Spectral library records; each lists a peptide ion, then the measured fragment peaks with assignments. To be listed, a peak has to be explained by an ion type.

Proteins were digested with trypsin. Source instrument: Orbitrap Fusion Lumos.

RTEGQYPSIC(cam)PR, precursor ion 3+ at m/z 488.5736
729.368 ... 100 = y6
572.277 ... 71 = b5
136.075 ... 56 = imm. Y
632.317 ... 40 = y5
544.280 ... 36 = a5
707.346 ... 35 = a6
175.119 ... 33 = y1
735.343 ... 21 = b6
711.360 ... 17 = y6-H2O
444.222 ... 9 = b4
101.071 ... 8 = imm. Q
387.198 ... 6 = b3
432.199 ... 6 = y3
P(correct): 99%

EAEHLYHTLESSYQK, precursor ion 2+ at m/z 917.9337
1092.524 ... 100 = y9
580.270 ... 98 = b5
467.187 ... 95 = b4
110.071 ... 90 = imm. H
1255.588 ... 77 = y10
1223.574 ... 72 = b10
449.177 ... 71 = b4-H2O
743.334 ... 63 = b6
258.144 ... 62 = y2-NH3
136.075 ... 62 = imm. Y
552.277 ... 51 = a5
955.474 ... 48 = y8
439.191 ... 43 = a4
129.102 ... 38 = y1-H2O
438.235 ... 34 = y3
257.160 ... 32 = y2-H2O
1368.684 ... 29 = y11
909.430 ... 28 = prec-NH3²⁺
292.128 ... 27 = internal YQ
275.171 ... 27 = y2
880.391 ... 26 = b7
147.112 ... 25 = y1
130.086 ... 25 = y1-NH3
562.262 ... 24 = b5-H2O
981.435 ... 22 = b8
741.339 ... 20 = y6
854.424 ... 20 = y7
173.092 ... 19 = a2
964.426 ... 19 = b8-H2O 13C
646.796 ... 19 = b11-H2O²⁺
1076.504 ... 19 = b9-H2O
267.108 ... 19 = internal EH
1379.625 ... 18 = b12-H2O
525.261 ... 18 = y4
963.418 ... 18 = b8-H2O
251.151 ... 16 = internal HL
699.314 ... 15 = b12²⁺
1237.589 ... 14 = y10-H2O
101.070 ... 14 = imm. Q
725.333 ... 14 = b6-H2O
538.765 ... 14 = b9-H2O²⁺
223.155 ... 14 = internal HL-CO
221.102 ... 13 = internal HT-H2O
482.222 ... 13 = b8-H2O²⁺
491.222 ... 13 = b8²⁺
715.344 ... 12 = a6
239.113 ... 12 = internal HT
1205.565 ... 12 = b10-H2O
P(correct): 99%

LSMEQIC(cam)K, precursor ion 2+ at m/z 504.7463
895.398 ... 100 = y7
307.142 ... 68 = y2
808.369 ... 67 = y6
677.328 ... 45 = y5
173.128 ... 40 = a2
201.123 ... 25 = b2
420.228 ... 23 = y3
548.285 ... 20 = y4
104.053 ... 17 = imm. M
476.181 ... 13 = internal SMEQ
147.113 ... 13 = y1
389.148 ... 12 = internal MEQ
659.322 ... 10 = y5-H2O
129.102 ... 10 = y1-H2O
531.259 ... 9 = y4-NH3
261.090 ... 9 = internal ME
258.108 ... 8 = internal EQ
130.086 ... 8 = y1-NH3
589.263 ... 7 = b5
101.070 ... 6 = imm. Q
191.084 ... 6 = internal SM-CO
274.120 ... 6 = internal IC(cam)
219.079 ... 6 = internal SM
530.274 ... 5 = y4-H2O
133.043 ... 5 = imm. C(cam)
233.094 ... 5 = internal ME-CO
240.097 ... 5 = internal EQ-H2O
348.121 ... 4 = internal SME
P(correct): 99%

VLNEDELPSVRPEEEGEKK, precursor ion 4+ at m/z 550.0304
1384.702 ... 100 = y12
1287.648 ... 13 = y11
1741.856 ... 10 = y15
185.164 ... 8 = a2
1366.682 ... 8 = y12-H2O
129.102 ... 7 = y1-H2O
1497.777 ... 6 = y13
700.317 ... 4 = b6
213.159 ... 3 = b2
244.092 ... 3 = internal NE
275.206 ... 3 = y2
848.415 ... 3 = y7
216.097 ... 2 = internal NE-CO
147.112 ... 2 = y1
359.117 ... 2 = internal NED
488.163 ... 2 = internal NEDE
571.267 ... 2 = b5
813.920 ... 2 = y14²⁺
226.081 ... 2 = internal NE-H2O
935.961 ... 2 = y16²⁺
374.119 ... 2 = internal EDE
683.289 ... 2 = b6-NH3
456.239 ... 2 = b4
600.804 ... 2 = y10²⁺
804.923 ... 1 = y14-H2O²⁺
635.820 ... 1 = y11-NH3²⁺
130.085 ... 1 = y1-NH3
945.445 ... 1 = y8
356.109 ... 1 = internal EDE-H2O
102.054 ... 1 = imm. E
862.933 ... 1 = y15-NH3²⁺
P(correct): 99%